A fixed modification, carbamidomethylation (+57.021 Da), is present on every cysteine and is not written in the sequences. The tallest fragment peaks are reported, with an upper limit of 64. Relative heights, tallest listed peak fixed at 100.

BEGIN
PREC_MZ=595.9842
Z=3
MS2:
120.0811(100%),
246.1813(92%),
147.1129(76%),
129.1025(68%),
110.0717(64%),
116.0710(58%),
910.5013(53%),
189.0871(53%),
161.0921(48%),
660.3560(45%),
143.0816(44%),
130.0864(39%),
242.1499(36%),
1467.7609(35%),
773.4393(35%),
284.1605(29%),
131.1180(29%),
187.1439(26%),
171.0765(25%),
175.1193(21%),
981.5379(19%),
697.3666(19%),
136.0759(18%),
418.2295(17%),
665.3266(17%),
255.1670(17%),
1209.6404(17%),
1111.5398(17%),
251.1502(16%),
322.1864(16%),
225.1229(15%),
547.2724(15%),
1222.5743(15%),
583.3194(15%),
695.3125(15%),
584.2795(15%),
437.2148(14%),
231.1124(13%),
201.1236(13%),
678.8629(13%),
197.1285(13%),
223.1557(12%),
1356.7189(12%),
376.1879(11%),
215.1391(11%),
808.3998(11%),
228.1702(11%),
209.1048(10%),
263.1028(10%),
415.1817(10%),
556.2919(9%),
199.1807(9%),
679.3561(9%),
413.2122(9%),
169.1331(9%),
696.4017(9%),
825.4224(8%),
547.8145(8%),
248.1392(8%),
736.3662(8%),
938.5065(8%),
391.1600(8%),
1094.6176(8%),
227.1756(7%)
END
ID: STLQFDLAHILEGDVK (99%)
Elemental formula: C80H128N20O26
Error: -0.1 ppm
Share of listed intensity explained: 72%
Backbone bonds with an ion: 12 of 15
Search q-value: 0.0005
Protein match: Conserved oligomeric Golgi complex subunit 1 (LOC118274151, A0A9R0EAL7)
Order not fixed by the main ion series: S1-T2, L3-Q4, G13-D14
Interpreted peaks: {"y1+": 147.1129, "y2+": 246.1813, "y4+": 418.2295, "y5+": 547.2724, "y6+": 660.3560, "y7+": 773.4393, "y8+": 910.5013, "y9+": 981.5379, "y10+": 1094.6176, "y10++": 547.8145, "y11+": 1209.6404, "y12+": 1356.7189, "y12++": 678.8629, "b2+": 189.0871, "y1-H2O+": 129.1025, "y1-NH3+": 130.0864, "y2-H2O+": 228.1702, "y13-NH3+": 1467.7609, "b2-H2O+": 171.0765, "b3-H2O+": 284.1605, "a2+": 161.0921, "internal-TL-CO": 187.1439, "internal-TL-H2O": 197.1285, "internal-IL-CO": 199.1807, "internal-AH": 209.1048, "internal-TL": 215.1391, "internal-HI-CO": 223.1557, "internal-IL": 227.1756, "internal-LQ": 242.1499, "internal-HI": 251.1502, "internal-FD": 263.1028, "internal-LAH": 322.1864, "internal-FDL": 376.1879, "internal-QFD": 391.1600, "internal-LEGD": 415.1817, "internal-DLAH": 437.2148, "immonium H": 110.0717, "immonium F": 120.0811}

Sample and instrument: The study's record names Spodoptera frugiperda and Trichoplusia ni. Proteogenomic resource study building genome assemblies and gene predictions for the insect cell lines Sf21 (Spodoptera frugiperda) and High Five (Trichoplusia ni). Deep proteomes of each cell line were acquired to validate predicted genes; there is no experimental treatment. The peptides result from digestion with trypsin. The peak lists were processed by MaxQuant, which moves fragments of known charge to their 1+ m/z.